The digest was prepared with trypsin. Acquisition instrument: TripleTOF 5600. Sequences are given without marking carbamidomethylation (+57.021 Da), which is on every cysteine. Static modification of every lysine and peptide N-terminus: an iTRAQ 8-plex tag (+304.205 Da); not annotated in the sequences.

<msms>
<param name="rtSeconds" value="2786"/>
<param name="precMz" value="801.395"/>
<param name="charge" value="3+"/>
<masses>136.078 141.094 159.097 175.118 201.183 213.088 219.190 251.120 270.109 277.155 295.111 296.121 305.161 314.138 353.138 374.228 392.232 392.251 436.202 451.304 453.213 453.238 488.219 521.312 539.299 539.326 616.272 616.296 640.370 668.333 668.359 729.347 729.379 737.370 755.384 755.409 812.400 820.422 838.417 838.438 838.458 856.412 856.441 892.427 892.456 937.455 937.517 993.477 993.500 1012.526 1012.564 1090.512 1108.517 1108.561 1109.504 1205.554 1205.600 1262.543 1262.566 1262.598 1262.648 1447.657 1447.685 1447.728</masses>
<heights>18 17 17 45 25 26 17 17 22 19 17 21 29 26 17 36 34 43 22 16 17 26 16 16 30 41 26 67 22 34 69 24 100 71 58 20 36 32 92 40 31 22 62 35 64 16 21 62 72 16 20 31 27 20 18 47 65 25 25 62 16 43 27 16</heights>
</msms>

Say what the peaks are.
175.118 (y1) | 616.296 (y4) | 729.379 (y5) | 892.427 (y6) | 993.477 (y7) | 1108.517 (y8) | 1205.554 (y9) | 1262.598 (y10) | 1447.657 (y12) | 392.251 (b1) | 668.359 (b3) | 755.384 (b4) | 856.441 (b5) | 1012.526 (b7) | 305.161 (y2-NH3) | 436.202 (y3-NH3) | 1090.512 (y8-H2O) | 521.312 (b2-H2O) | 737.370 (b4-H2O) | 838.417 (b5-H2O) | 640.370 (a3) | 213.088 (internal PD) | 270.109 (internal GPD) | 277.155 (internal YI) | 295.111 (internal YM) | 314.138 (internal PDT) | 136.078 (imm Y)

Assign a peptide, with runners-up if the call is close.
1. SFESTVGQGPDTYIYMFR, confident, 99%

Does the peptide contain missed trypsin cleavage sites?
It has none.